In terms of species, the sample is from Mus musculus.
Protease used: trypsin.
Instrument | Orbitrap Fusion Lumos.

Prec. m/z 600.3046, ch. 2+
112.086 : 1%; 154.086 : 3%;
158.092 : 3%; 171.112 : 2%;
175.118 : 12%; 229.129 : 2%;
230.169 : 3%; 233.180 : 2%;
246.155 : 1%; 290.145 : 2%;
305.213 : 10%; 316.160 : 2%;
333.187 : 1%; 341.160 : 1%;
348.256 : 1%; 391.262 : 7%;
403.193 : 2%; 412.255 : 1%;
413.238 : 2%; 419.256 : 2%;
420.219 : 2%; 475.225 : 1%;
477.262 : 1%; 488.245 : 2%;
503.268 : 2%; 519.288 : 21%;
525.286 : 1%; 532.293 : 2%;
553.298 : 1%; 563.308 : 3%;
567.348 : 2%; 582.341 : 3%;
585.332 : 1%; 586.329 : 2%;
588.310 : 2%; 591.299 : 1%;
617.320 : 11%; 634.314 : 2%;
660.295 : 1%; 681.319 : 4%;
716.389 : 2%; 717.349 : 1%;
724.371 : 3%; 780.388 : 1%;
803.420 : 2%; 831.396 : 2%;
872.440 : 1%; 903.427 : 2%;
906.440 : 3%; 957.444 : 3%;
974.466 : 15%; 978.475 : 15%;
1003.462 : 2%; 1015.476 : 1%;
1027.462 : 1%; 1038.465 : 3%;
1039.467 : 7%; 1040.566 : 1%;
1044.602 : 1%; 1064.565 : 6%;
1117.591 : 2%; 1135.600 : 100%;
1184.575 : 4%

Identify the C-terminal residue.
Arginine [R].

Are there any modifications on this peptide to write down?
Yes, as follows: a TMTpro tag on the N-terminus and oxidation on M2.

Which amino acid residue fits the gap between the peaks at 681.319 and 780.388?
Delta = 99.069; match: valine (V) (residue mass 99.068).

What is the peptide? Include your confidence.
1. (+304.21)-NM(+15.99)DVSSAR	99%

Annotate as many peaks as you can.
  519.288 y5+
  175.118 y1+
  617.320 b3-CH4SO+
  305.213 intact tag
  391.262 a1+
  681.319 b3+
  158.092 y1-NH3+
  316.160 y3-NH3+
  229.129 y2-NH3+
  716.389 b4-CH4SO+
  634.314 y6+
  419.256 b1+
  403.193 y4-NH3+
  420.219 y4+
  803.420 b5-CH4SO+
  246.155 y2+
  780.388 b4+
  333.187 y3+
  112.086 R-NH3 immonium
  591.299 parent-H2O++
  717.349 y7-CH4SO+

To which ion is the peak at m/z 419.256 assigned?
The peak at m/z 419.256 is the ion b1+, which here means the first residue (N), charge 1+.